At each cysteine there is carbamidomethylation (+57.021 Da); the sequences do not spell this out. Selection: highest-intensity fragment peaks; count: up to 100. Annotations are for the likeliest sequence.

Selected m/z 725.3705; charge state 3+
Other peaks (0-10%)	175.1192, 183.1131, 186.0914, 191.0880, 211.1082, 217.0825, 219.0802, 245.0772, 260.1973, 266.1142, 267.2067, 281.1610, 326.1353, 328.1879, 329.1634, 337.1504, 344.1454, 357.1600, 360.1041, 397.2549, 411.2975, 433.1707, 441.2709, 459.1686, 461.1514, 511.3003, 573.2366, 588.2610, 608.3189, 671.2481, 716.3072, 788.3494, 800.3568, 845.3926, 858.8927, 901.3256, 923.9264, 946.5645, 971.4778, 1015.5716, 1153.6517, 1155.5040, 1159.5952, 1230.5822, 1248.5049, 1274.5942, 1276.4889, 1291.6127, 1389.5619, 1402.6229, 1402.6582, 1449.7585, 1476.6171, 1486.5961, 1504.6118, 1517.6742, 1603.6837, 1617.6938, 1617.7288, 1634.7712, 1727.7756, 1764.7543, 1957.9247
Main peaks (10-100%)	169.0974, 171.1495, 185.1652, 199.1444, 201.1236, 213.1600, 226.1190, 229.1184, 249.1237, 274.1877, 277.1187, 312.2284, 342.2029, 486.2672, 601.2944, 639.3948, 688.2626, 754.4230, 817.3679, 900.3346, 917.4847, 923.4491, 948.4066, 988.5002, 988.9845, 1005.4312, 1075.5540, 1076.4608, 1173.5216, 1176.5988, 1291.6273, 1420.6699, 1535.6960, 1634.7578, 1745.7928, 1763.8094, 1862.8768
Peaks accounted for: 260.1973 y2, 397.2549 y3, 511.3003 y4, 639.3948 y5, 917.4847 y7, 1075.5540 y9, 1176.5988 y10, 1291.6273 y11, 1634.7712 y14, 1763.8094 y15, 1862.8768 y16, 199.1444 b2, 312.2284 b3, 411.2975 b4, 1274.5942 y11-NH3, 1617.7288 y14-NH3, 1745.7928 y15-H2O, 171.1495 a2, 326.1353 EVD-H2O internal, 328.1879 VEV internal, 342.2029 IVE internal, 344.1454 EVD internal, 360.1041 DED internal, 441.2709 VIVE internal, 461.1514 DEDT internal
Proposed peptide: VVIVEVDEDTSAYDKNHIK 0.99
PTMs: none | Elemental formula: C95H152N24O34 | Calculated monoisotopic mass: 2173.0903 Da | Error: -0.3 ppm | Share of listed intensity explained: 33% | Protein match: Sulfurtransferase (SRIMR7_16605, A0ABY3Z0J4) | Position in protein: 22-40 | Neutral mass: 2173.090 Da

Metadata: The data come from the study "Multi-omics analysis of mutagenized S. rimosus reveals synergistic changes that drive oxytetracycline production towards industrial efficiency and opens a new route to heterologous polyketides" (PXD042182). In terms of species, the sample is from Streptomyces rimosus subsp. rimosus. Conditions of this sample: material: cells. Proteins were proteolysed with trypsin. Measured on Q Exactive HF. These are deconvoluted peaks, so an ion of higher charge, the precursor included, can appear at its 1+ m/z.